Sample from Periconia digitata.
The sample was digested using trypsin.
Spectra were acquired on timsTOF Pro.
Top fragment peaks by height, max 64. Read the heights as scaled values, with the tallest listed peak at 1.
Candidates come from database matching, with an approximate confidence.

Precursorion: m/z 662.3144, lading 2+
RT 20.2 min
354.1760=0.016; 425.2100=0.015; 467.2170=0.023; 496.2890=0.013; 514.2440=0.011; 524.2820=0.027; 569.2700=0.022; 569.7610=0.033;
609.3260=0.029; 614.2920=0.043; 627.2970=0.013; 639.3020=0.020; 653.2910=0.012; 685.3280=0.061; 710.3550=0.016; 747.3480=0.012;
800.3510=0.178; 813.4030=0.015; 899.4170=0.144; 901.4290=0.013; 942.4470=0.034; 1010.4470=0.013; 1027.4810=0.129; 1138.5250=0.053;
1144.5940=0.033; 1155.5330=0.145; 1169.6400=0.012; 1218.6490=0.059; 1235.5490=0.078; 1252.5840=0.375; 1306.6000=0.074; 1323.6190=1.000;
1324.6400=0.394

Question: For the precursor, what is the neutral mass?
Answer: From (m/z − 1.00728) × 2 we get 1322.614 Da.

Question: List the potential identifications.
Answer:
1. APQQVDAFYER | almost certain

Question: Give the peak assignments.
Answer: 354.1760 [internal PQQ], 425.2100 [b4], 467.2170 [y3], 514.2440 [y8^2+], 524.2820 [b5], 569.2700 [y9-H2O^2+], 569.7610 [y9-NH3^2+], 614.2920 [y4], 639.3020 [b6], 685.3280 [y5], 710.3550 [b7], 800.3510 [y6], 899.4170 [y7], 1010.4470 [y8-NH3], 1027.4810 [y8], 1138.5250 [y9-NH3], 1155.5330 [y9], 1235.5490 [y10-NH3], 1252.5840 [y10], 1323.6190 [precursor]

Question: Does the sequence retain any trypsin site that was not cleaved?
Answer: It has none.

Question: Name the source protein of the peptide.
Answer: Adenylosuccinate lyase (PDIGIT_LOCUS11419, A0A9W4UNV8), residues 449 to 459.

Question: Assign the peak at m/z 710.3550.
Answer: The ion b7 gives the peak at m/z 710.3550; it corresponds to the first 7 residues (APQQVDA), charge 1+.